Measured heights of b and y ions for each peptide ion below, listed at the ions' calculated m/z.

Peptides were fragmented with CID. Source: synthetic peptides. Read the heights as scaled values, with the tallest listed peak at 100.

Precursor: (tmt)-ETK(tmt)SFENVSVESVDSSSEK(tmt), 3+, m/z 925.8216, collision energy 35
359.213 17 b1
376.276 42 y1
452.779 3 b4 2+
460.260 5 b2
490.759 5 y7 2+
505.318 11 y2
526.313 6 b5 2+
534.275 2 y8 2+
590.834 18 b6 2+
592.350 18 y3
598.796 5 y9 2+
647.856 35 b7 2+
648.330 12 y10 2+
679.382 22 y4
691.846 18 y11 2+
697.390 45 b8 2+
740.906 6 b9 2+
741.380 49 y12 2+
766.414 51 y5
790.440 32 b10 2+
798.402 6 y13 2+
817.518 17 b3
854.962 63 b11 2+
862.923 12 y14 2+
881.441 100 y6
898.478 58 b12 2+
904.550 60 b4
936.457 5 y15 2+
948.012 14 b13 2+
979.973 9 y16 2+
980.510 18 y7
1005.525 32 b14 2+
1049.041 14 b15 2+
1051.619 6 b5
1067.542 38 y8
1092.557 15 b16 2+
1136.073 18 b17 2+
1158.602 6 y17 2+
1180.661 11 b6
1196.584 28 y9
1200.595 23 b18 2+
1209.126 8 y18 2+
1294.704 6 b7
1295.653 9 y10
1382.685 18 y11
1393.773 12 b8
1480.805 2 b9
1481.753 3 y12
1579.873 3 b10
1595.796 3 y13
1708.916 2 b11
1724.839 2 y14

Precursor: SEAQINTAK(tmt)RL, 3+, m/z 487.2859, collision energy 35
217.082 13 b2
288.203 4 y2
358.753 3 y4 2+
409.276 4 y5 2+
416.178 4 b4
466.298 12 y6 2+
522.840 13 y7 2+
529.262 2 b5
586.827 21 b9 2+
622.388 100 y9 2+
664.878 2 b10 2+
686.909 1 y10 2+

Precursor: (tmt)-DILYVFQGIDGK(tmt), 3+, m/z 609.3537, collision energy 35
331.208 6 y4 2+
345.197 2 b1
359.718 6 y5 2+
376.276 35 y1
423.748 15 y6 2+
433.297 96 y2
497.282 10 y7 2+
546.816 4 y8 2+
548.324 100 y3
571.365 10 b3
628.348 4 y9 2+
661.408 13 y4
684.890 4 y10 2+
718.430 37 y5
734.429 19 b4
833.497 52 b5
846.488 2 y6
980.565 10 b6
1108.624 6 b7
1165.646 10 b8

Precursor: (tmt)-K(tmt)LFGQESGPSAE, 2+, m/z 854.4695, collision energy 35
403.182 10 y4
460.204 5 y5
547.236 5 y6
581.355 40 b6 2+
587.428 20 b1
624.871 36 b7 2+
653.382 55 b8 2+
676.278 1 y7
700.512 15 b2
701.908 23 b9 2+
745.424 100 b10 2+
780.943 86 b11 2+
847.581 3 b3
904.602 7 b4
1008.427 3 y10
1032.661 19 b5
1121.511 4 y11
1161.703 32 b6
1248.735 21 b7
1305.757 26 b8

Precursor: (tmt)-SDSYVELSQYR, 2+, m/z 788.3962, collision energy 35
317.202 10 b1
338.182 4 y2
432.229 90 b2
466.241 4 y3
519.261 17 b3
553.273 14 y4
666.357 76 y5
682.325 41 b4
781.393 20 b5
795.400 13 y6
894.468 18 y7
910.436 93 b6
1023.520 35 b7
1057.531 15 y8
1110.552 13 b8
1144.563 100 y9
1238.610 14 b9
1259.590 15 y10
1401.674 14 b10

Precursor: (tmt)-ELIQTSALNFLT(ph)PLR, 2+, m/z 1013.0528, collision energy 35
359.213 12 b1
385.256 37 y3
472.297 16 b2
527.278 2 y8 2+
562.797 2 y9 2+
566.270 3 y4
585.381 19 b3
606.313 2 y10 2+
679.354 3 y5
713.440 22 b4
720.866 4 y12 2+
777.408 5 y13 2+
814.487 14 b5
826.422 16 y6
833.950 5 y14 2+
901.519 57 b6
940.465 16 y7
972.556 100 b7
1053.549 7 y8
1085.640 20 b8
1124.586 43 y9
1199.683 11 b9
1211.618 7 y10
1312.666 9 y11
1346.752 15 b10
1440.725 3 y12
1459.836 10 b11
1553.809 5 y13
1666.893 5 y14
1850.987 8 b14

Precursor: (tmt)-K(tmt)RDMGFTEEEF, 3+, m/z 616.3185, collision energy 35
429.782 11 b3 2+
523.813 2 b5 2+
597.347 6 b6 2+
647.871 8 b7 2+
712.392 36 b8 2+
776.913 75 b9 2+
841.435 100 b10 2+
858.352 2 y7
989.392 2 y8

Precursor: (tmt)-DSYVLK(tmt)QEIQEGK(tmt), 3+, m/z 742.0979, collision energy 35
345.197 13 b1
345.703 2 y4 2+
376.276 4 y1
432.229 6 b2
433.297 30 y2
562.340 19 y3
582.855 25 b6 2+
595.292 11 b3
646.884 24 b7 2+
690.398 34 y4
694.361 15 b4
709.424 26 y8 2+
711.406 100 b8 2+
765.966 22 y9 2+
767.948 37 b9 2+
803.482 30 y5
807.445 11 b5
815.501 15 y10 2+
831.977 37 b10 2+
896.498 50 b11 2+
897.032 13 y11 2+
925.009 8 b12 2+
932.525 13 y6
940.548 44 y12 2+
1060.584 12 y7
1164.703 2 b6
1421.804 2 b8
1534.888 1 b9

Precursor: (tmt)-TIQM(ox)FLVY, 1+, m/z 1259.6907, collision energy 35
444.302 3 b2
572.361 8 b3
719.396 6 b4
866.464 16 b5
979.548 43 b6
1078.617 100 b7

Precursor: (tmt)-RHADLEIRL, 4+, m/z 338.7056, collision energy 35
132.102 1 y1
201.147 5 y3 2+
237.136 25 b4 3+
262.169 2 b2 2+
265.668 6 y4 2+
274.831 5 b5 3+
288.203 13 y2
317.845 100 b6 3+
322.211 3 y5 2+
355.201 63 b4 2+
401.287 63 y3
407.574 14 b8 3+
411.743 57 b5 2+
476.264 34 b6 2+
530.330 6 y4